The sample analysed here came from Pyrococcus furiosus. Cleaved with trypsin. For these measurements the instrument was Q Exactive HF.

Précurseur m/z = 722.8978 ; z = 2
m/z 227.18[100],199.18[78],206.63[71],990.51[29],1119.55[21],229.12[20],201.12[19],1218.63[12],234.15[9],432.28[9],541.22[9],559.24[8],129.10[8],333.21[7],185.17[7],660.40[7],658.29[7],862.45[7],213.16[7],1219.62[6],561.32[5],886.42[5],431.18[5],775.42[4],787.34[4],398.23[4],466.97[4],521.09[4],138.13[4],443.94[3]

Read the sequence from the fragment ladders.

Precursor m/z 722.8978 at 2+ works out to 1443.781 Da neutral mass.

We read the y series from the C-terminus, starting from water plus a proton (19.018):
y2 234.15: +215.13 = possibly K + S (order not shown)
y3 333.21: +99.06 = V
y4 432.28: +99.07 = V
y5 561.32: +129.04 = E
y6 660.40: +99.08 = V
y7 775.42: +115.02 = D
y8 862.45: +87.03 = S
y? 990.51: +128.06 = possibly Q, or A + G (order not shown)
y? 1119.55: +129.04 = E
y? 1218.63: +99.08 = V
Step from the last y ion to MH+: 226.16 = maybe L/I + L/I

Sequence with mass gaps: <226.16>VE<128.06>SDVEVV<215.13>.

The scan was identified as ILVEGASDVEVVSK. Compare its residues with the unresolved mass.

The gap of 226.16 is IL, calculated 226.168.
The gap of 128.06 is GA, calculated 128.059.
The gap of 215.13 is SK, calculated 215.127.
Its calculated mass is 1443.782 Da, and the precursor gives 1443.781.

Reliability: 0.99
Peak annotations: y1-H2O (129.10), int. LV-CO (185.17), a2 (199.18), int. VE-CO (201.12), int. LV (213.16), b2 (227.18), int. VE (229.12), y2 (234.15), y3 (333.21), y4 (432.28), y5 (561.32), y6 (660.40), y7 (775.42), y8 (862.45), y10 (990.51), y11 (1119.55), y12 (1218.63)